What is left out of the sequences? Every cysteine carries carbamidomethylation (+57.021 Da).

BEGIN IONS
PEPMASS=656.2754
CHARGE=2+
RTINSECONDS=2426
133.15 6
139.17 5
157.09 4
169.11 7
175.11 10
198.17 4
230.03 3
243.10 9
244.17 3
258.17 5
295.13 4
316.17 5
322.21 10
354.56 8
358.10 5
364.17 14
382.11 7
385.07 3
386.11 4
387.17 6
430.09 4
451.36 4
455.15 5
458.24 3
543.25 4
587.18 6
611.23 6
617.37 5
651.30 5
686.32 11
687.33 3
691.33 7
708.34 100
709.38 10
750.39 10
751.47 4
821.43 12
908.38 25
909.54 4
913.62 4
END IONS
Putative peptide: EGGCSLPCEFR (near certain, 99%)
PTMs: only the fixed ones
Molecular formula: C53H82N16O19S2
Monoisotopic mass: 1310.5384 Da
Share of listed intensity explained: 60%
Cleavages seen: 7 of 10
Organism: Homo sapiens
Observed mass: 1310.536 Da
Stretches of unproven order: E1-C4
Peaks accounted for:
157.09,y1-H2O
169.11,b2-H2O
175.11,y1
322.21,y2
354.56,y5 2+
386.11,b4-H2O
451.36,y3
611.23,y4
691.33,y5-NH3
708.34,y5
709.38,y5 iso1
821.43,y6
908.38,y7
909.54,y7 iso1

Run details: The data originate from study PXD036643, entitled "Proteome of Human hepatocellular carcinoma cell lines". The sample material stems from Homo sapiens. Proteomic profiling of nine commonly used hepatocellular carcinoma cell lines, with each cell line's digest fractionated by high-pH reversed-phase chromatography into six fractions and analysed by data-dependent LC-MS/MS. The aim is a proteome overview of the cell lines and a spectral library for DIA quantification. The runs here are the six fractions of one replicate of the HCCLM3 cell line. Sample conditions: run type: fraction series; strain: HCCLM3; material: cultured cells; health: hepatocellular carcinoma; medium: DMEM with 10% fetal bovine serum; extract: whole-cell lysate tryptic peptides, high-pH reversed-phase fractionated; fraction: 2. Peptides were generated by digestion with trypsin. Precursors were fragmented using HCD; instrument: Q Exactive HF. The fragment scans are low resolution (about ±0.5 m/z).